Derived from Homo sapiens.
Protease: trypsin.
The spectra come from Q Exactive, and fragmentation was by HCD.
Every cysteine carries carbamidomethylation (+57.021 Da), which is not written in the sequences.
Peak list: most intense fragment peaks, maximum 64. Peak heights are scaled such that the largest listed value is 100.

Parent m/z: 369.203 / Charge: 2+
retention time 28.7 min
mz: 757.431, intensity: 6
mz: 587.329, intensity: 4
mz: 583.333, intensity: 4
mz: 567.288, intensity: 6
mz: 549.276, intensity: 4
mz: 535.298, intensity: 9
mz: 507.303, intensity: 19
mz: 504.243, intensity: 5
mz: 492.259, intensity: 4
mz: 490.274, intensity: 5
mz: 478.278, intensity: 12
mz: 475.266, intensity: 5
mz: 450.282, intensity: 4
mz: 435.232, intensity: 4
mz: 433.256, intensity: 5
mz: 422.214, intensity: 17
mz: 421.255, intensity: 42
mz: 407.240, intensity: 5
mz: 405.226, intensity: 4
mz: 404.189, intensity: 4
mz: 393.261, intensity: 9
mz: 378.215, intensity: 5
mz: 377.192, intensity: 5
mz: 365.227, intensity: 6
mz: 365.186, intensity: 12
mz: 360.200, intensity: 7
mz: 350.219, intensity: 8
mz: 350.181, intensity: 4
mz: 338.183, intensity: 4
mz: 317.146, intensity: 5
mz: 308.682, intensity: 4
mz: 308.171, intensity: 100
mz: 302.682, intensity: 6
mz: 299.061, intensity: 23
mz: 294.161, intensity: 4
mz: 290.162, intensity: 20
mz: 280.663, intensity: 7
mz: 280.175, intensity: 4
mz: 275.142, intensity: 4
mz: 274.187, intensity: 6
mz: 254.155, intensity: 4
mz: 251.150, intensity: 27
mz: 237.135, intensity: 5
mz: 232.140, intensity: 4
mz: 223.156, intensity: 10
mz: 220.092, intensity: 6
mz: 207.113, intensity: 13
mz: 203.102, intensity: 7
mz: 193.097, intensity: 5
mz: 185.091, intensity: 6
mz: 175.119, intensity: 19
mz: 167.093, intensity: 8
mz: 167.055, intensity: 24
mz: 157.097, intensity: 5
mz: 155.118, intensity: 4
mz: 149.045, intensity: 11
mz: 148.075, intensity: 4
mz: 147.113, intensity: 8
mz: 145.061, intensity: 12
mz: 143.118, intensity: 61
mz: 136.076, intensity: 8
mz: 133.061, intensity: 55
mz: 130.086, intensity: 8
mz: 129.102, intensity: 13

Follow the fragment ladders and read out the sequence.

A neutral mass of 736.391 Da follows from the precursor at m/z 369.203 with charge 2+.

Take water plus a proton (19.018) as the start and read the y series from the C-terminus:
y(n) 133.061: +114.043 = maybe N, or G + G
y(n) 220.092: +87.031 = S
y(n) 317.146: +97.054 = P
y(n) 567.288: +250.142 = perhaps H + L/I (order unknown)
From the last y ion to the intact peptide (MH+): 170.11 = perhaps A + V, or G + L/I (order unknown)

From the N-terminus, the b series, with one proton (1.007) as its origin:
b(n) 308.171: +307.164 = a gap, not read here
b(n) 421.255: +113.084 = L/I

Joining the ladders at b 308.171 and y 567.288: 137.05 = H

Putting the steps together: {170.11}HLPS{114.043}. This is not a full sequence. I and L are not distinguished.

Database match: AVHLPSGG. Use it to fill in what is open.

170.11: AV, 170.106 by calculation
114.043: GG, 114.043 by calculation
Whole peptide: calculated 736.387 Da, measured 736.391.

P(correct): 98%
Peak labels: 308.17: b3, 143.12: a2, 133.06: y2, 421.26: b4, 251.15: int HL, 290.16: b3-H2O, 145.06: int SG, 223.16: int HL-CO, 393.26: a4, 350.22: int VHL, 567.29: y6, 220.09: y3, 185.09: int PS, 317.15: y4, 237.14: int VH, 157.10: int PS-CO, 275.14: y6-H2O++, 549.28: y6-H2O, 280.18: a3, 435.23: int HLPS, 587.33: b6-H2O